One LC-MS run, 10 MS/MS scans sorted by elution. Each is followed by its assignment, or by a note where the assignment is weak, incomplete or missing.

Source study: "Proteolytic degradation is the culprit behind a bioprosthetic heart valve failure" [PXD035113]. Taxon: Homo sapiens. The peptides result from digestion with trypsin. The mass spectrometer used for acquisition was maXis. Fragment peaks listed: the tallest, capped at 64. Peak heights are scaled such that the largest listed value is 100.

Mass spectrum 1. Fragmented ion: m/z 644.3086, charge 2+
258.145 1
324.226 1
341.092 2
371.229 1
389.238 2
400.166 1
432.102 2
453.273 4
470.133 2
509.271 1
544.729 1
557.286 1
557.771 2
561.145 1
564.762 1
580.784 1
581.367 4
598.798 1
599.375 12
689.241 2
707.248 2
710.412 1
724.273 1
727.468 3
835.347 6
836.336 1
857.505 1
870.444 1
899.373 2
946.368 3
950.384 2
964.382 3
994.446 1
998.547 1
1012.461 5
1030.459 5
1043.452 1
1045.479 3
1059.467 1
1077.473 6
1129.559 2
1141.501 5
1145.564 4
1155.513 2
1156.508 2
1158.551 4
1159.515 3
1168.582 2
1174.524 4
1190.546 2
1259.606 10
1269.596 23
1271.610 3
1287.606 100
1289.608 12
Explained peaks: 389.24 y(3), 599.38 y(5), 727.47 y(6), 998.55 y(8), 1158.55 y(9), 561.15 b(4), 689.24 b(5), 899.37 b(7), 1012.46 b(8), 1141.50 b(9), 258.15 y(2)-H2O, 371.23 y(3)-H2O, 581.37 y(5)-H2O, 432.10 b(3)-H2O, 994.45 b(8)-H2O, 1287.61 precursor
Putative IDs: {"EC(+57.02)C(+57.02)E(-18.01)KPLLEK": "80%", "E(-18.01)C(+57.02)C(+57.02)EKPLLEK": "5%"}

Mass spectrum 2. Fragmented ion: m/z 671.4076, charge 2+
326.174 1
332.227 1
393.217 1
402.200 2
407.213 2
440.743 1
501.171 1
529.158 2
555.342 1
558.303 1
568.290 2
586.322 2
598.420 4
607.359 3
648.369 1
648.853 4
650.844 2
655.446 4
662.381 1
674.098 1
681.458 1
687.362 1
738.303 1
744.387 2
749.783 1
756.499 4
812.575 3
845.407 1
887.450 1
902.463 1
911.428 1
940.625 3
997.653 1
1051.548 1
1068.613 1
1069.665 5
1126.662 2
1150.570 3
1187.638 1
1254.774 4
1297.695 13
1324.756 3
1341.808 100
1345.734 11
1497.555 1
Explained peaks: 598.42 y(5), 812.58 y(7), 940.63 y(8), 1069.67 y(9), 1254.77 y(10), 402.20 b(3), 744.39 b(6), 681.46 y(6)-H2O, 1341.81 precursor
Putative IDs: {"SK(+57.02)EQLTPLIKK": "20%", "(+57.02)-SKEQLTPLIKK": "15%"}

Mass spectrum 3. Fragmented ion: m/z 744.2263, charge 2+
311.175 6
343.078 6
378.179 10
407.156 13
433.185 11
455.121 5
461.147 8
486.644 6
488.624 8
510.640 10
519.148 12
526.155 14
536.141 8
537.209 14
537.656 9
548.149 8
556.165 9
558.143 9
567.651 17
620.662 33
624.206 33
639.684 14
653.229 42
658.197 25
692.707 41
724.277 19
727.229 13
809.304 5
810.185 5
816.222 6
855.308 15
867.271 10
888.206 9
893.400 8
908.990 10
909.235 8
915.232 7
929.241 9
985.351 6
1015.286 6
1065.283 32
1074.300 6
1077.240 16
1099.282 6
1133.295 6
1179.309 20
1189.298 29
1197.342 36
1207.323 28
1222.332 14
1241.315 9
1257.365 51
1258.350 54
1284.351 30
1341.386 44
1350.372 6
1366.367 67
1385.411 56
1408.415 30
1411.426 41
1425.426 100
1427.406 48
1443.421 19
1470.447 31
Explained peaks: 378.18 y(3), 653.23 y(5), 724.28 y(6), 855.31 y(7), 519.15 y(8)++, 1257.37 y(10), 620.66 y(10)-NH3++, 1341.39 y(11)-NH3
Putative IDs: {"ETYGEMADC(+57.02)C(+57.02)AK, carrying an iron(III) ion in place of three protons (+52.911 Da) at an undetermined site": "90%"}

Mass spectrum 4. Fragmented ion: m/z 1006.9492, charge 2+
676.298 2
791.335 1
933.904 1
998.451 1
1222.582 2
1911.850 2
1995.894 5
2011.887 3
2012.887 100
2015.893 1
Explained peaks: 1222.58 y(11), 676.30 b(6), 791.34 b(7), 933.90 b(17)++, 998.45 precursor-NH3++, 2012.89 precursor
Putative IDs: {"C(+57.02)HAGHLN(+0.98)GVYYQGGTYSK": "60%"}

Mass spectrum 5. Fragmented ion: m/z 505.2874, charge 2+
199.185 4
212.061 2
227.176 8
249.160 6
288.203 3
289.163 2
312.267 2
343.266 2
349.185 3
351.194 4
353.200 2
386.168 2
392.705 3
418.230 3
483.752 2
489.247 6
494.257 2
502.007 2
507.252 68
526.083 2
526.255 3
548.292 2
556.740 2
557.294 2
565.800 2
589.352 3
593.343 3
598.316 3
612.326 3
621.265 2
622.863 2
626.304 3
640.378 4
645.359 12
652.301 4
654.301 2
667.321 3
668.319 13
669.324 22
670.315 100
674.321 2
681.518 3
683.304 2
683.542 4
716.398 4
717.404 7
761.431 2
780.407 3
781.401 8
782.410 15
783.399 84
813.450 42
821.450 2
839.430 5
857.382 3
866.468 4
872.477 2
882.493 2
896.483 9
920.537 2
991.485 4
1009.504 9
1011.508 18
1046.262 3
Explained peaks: 288.20 y(2), 783.40 y(7), 896.48 y(8), 227.18 b(2), 526.26 b(5)
Putative IDs: {"ILSD(-18.01)DVPIR": "20%", "ILSDD(-18.01)VPIR": "20%", "ILS(-18.01)DDVPIR": "15%"}

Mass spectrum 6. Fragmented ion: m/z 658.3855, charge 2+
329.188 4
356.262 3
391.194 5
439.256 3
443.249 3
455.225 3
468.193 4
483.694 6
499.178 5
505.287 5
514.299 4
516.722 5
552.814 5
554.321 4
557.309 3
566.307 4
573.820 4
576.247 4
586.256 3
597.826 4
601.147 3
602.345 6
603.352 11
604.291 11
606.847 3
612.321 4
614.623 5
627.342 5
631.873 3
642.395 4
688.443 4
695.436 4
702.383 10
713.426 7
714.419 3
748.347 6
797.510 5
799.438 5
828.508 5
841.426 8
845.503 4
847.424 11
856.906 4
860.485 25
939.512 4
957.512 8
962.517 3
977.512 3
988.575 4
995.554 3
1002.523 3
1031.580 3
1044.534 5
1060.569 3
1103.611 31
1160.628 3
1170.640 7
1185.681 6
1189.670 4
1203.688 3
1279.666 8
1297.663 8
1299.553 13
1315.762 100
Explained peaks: 713.43 y(6), 860.49 y(7), 988.58 y(8), 1103.61 y(9), 603.35 b(5), 439.26 b(4)-NH3, 1315.76 precursor
Putative IDs: {"LVDKFLED(-18.01)VKK": "15%", "LVDKFLE(-18.01)DVKK": "15%"}

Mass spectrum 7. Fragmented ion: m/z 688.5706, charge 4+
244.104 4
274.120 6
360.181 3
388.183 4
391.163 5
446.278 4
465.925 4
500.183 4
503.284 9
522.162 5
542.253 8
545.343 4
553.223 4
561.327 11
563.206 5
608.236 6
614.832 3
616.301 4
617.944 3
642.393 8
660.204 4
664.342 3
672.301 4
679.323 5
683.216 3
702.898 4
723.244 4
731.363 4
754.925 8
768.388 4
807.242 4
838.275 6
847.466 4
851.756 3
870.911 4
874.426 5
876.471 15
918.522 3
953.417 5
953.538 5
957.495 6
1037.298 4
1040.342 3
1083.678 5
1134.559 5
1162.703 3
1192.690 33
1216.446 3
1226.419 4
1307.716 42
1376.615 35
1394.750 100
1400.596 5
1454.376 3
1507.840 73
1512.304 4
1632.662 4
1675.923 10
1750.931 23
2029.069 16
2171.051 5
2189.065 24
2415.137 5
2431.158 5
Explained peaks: 446.28 y(4), 545.34 y(5), 642.39 y(6), 561.33 y(10)++, 1192.69 y(11), 1307.72 y(12), 1394.75 y(13), 1507.84 y(14), 503.28 y(14)+++, 847.47 y(15)++, 1750.93 y(16), 957.50 y(17)++, 2189.07 y(19), 563.21 b(5), 723.24 b(6), 838.28 b(7), 918.52 y(8)-NH3, 1675.92 y(15)-H2O, 2171.05 y(19)-H2O, 2415.14 y(21)-NH3, 1040.34 b(9)-H2O, 1226.42 b(10)-H2O, 391.16 int FDQ
Putative IDs: {"N(+0.98)GFDQC(+57.02)DYGWLSDASVRHPVTVAR": "98%"}
Mass error: +0.9 ppm; Bonds covered: 13 of 23; Residues the ladder does not order: N1-Q5, S15-H18, T21-R24

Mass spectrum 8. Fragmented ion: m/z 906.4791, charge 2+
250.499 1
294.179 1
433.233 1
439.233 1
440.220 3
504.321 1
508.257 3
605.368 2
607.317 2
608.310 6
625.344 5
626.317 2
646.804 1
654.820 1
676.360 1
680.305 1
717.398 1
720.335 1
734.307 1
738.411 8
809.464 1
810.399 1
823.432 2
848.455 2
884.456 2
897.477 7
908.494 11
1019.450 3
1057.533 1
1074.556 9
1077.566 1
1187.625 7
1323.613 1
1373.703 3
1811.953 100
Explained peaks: 294.18 y(2), 504.32 y(4), 605.37 y(5), 848.46 y(8), 1074.56 y(10), 1187.63 y(11), 738.41 b(7), 1057.53 y(10)-NH3, 439.23 b(4)-H2O, 440.22 b(4)-NH3, 508.26 b(5)-H2O, 607.32 b(6)-H2O, 608.31 b(6)-NH3, 897.48 precursor-H2O++, 1811.95 precursor
Putative IDs: {"QTQVS(-18.01)VLPEGGETPLFK": "30%", "QT(-18.01)QVSVLPEGGETPLFK": "10%"}

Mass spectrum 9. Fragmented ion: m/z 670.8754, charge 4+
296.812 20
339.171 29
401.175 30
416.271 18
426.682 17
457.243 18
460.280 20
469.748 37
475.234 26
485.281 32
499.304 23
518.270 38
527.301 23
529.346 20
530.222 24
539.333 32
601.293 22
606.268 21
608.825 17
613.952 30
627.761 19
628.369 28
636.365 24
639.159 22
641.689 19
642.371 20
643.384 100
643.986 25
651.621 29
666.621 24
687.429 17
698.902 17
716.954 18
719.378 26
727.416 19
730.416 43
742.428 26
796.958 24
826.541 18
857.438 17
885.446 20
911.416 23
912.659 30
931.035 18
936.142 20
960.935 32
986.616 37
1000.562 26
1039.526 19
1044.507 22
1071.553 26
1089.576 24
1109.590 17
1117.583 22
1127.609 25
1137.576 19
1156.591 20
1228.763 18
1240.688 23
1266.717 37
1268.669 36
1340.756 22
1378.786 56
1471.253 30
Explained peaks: 529.35 y(4), 643.38 y(5), 730.42 y(6), 457.24 b(8)++, 698.90 b(12)++, 796.96 b(14)++, 1071.55 y(9)-NH3, 1266.72 y(11)-H2O, 1378.79 b(12)-H2O, 666.62 precursor-NH3++++, 485.28 int NRIT
Putative IDs: {"KLLEGEENRITIPVQT(-18.01)FSNLQIR": "30%"}

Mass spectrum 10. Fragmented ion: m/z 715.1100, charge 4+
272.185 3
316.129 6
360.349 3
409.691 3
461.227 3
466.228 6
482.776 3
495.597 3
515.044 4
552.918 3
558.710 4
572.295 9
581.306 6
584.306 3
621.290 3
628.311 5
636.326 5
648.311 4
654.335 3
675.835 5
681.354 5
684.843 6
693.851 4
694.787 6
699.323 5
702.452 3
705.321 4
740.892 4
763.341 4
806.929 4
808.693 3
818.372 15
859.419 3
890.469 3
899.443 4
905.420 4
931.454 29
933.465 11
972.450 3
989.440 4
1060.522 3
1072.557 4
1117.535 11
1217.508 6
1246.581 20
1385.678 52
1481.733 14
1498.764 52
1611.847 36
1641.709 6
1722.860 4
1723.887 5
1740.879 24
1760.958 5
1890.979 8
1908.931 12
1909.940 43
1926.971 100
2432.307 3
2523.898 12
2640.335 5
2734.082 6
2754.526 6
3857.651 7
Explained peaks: none made
Putative IDs: unknown